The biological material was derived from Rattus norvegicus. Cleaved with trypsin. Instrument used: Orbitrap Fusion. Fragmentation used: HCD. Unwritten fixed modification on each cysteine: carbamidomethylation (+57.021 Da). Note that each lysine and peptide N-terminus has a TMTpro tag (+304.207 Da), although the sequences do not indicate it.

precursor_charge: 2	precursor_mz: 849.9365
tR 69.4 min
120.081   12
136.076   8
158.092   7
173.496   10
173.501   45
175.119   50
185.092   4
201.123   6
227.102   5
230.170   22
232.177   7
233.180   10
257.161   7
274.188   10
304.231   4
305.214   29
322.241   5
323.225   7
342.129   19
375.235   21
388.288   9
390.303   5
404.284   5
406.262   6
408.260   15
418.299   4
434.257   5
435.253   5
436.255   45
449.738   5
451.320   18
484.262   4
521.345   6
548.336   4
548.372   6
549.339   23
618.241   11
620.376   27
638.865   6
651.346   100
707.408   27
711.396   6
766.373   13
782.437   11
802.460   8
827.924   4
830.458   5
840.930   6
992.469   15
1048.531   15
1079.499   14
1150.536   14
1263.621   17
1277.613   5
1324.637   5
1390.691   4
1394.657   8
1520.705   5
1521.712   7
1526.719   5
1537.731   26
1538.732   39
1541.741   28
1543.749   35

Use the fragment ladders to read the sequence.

The precursor is at m/z 849.9365, its charge is 2+, and its neutral mass is 1697.858 Da.

With water plus a proton (19.018) as the starting point, the y ladder from the C-terminus reads:
y1 175.119: +156.101 = R
y2 274.188: +99.069 = V
y3 375.235: +101.047 = T
y5 651.346: +276.111 = a gap, perhaps E + F
y6 766.373: +115.027 = D
y8 992.469: +226.096 = a gap, perhaps E + P
y9 1079.499: +87.030 = S
y10 1150.536: +71.037 = A
y11 1263.621: +113.085 = L/I
Remainder from the last y ion to MH+: 435.24 = M with the terminal +304.21

b ions, from the N-terminus, starting at a proton (1.007):
b1 436.255: +435.248 = M with the terminal +304.21
b2 549.339: +113.084 = L/I
b3 620.376: +71.037 = A
b4 707.408: +87.032 = S
b 1048.531: +341.123 = unidentified residues
b 1324.637: +276.106 = a gap, perhaps E + F
From the end of the b ladder to the whole peptide (MH+, less water): 356.22 = unidentified residues

Sequence with mass gaps: MLAS[226.096 Da]D[276.106 Da]TVR. Each L may be isoleucine.

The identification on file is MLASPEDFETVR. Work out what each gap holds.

226.096: PE, 226.095 by calculation
276.106: FE, 276.111 by calculation
Its calculated mass is 1697.862 Da, and the precursor gives 1697.858.

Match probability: 99%
Fragment matches:
m/z 120.081: immonium F
m/z 158.092: y1-NH3
m/z 175.119: y1
m/z 185.092: internal SP
m/z 201.123: internal TV
m/z 227.102: internal PE
m/z 257.161: y2-NH3
m/z 274.188: y2
m/z 305.214: intact tag
m/z 342.129: internal PED
m/z 375.235: y3
m/z 408.260: a1
m/z 436.255: b1
m/z 521.345: a2
m/z 549.339: b2
m/z 618.241: internal PEDFE
m/z 620.376: b3
m/z 651.346: y5
m/z 707.408: b4
m/z 766.373: y6
m/z 840.930: p-H2O++
m/z 992.469: y8
m/z 1048.531: b7
m/z 1079.499: y9
m/z 1150.536: y10
m/z 1263.621: y11
m/z 1324.637: b9